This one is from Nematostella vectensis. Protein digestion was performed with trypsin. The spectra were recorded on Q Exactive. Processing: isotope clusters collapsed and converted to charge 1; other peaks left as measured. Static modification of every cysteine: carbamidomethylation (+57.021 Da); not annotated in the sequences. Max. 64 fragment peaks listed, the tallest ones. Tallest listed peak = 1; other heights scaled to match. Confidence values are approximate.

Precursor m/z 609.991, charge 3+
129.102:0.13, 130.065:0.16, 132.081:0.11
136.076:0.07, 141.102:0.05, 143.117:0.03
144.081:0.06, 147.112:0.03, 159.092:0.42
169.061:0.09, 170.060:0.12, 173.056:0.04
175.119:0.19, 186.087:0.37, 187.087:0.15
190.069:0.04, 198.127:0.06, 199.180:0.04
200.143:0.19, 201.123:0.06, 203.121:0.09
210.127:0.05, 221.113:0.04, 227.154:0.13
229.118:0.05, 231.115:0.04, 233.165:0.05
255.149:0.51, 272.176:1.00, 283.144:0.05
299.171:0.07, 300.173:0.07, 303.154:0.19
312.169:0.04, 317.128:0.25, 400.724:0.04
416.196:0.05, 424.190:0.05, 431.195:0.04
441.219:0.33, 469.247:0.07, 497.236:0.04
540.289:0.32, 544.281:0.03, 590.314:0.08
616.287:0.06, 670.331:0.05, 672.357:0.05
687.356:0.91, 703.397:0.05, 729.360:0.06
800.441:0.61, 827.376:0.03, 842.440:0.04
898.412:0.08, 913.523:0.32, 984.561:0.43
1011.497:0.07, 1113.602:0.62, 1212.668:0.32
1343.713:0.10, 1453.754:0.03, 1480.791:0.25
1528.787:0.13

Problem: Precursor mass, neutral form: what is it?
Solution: 1826.951 Da, i.e. (m/z − 1.00728) × 3.

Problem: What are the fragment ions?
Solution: 159.09 = immonium W, 175.12 = y1+, 186.09 = int. GQ, 201.12 = int. VE-CO, 203.12 = int. MV-CO, 221.11 = y3++, 229.12 = int. VE, 231.12 = int. MV, 272.18 = a2+, 299.17 = int. IGQ, 300.17 = b2+, 317.13 = int. GQM, 400.72 = y6++, 416.20 = int. GQMV, 424.19 = y3-NH3+, 431.20 = int. MVEA, 441.22 = y3+, 540.29 = y4+, 616.29 = b5+, 670.33 = y5-NH3+, 672.36 = y11++, 687.36 = y5+, 800.44 = y6+, 827.38 = b7-NH3+, 898.41 = b8-NH3+, 913.52 = y7+, 984.56 = y8+, 1011.50 = b9-NH3+, 1113.60 = y9+, 1212.67 = y10+, 1343.71 = y11+, 1453.75 = y12-H2O+, 1528.79 = y13+

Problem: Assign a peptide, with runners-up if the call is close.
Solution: WIGQMVEALIFVHER
P(correct): 99%

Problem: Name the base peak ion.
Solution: The ion a2+ accounts for m/z 272.176: the first 2 residues (WI), charge 1+, minus CO.

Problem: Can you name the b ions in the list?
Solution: b2 and b5.

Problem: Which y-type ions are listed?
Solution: y1, y3, y4, y5, y6, y7, y8, y9, y10, y11 and y13.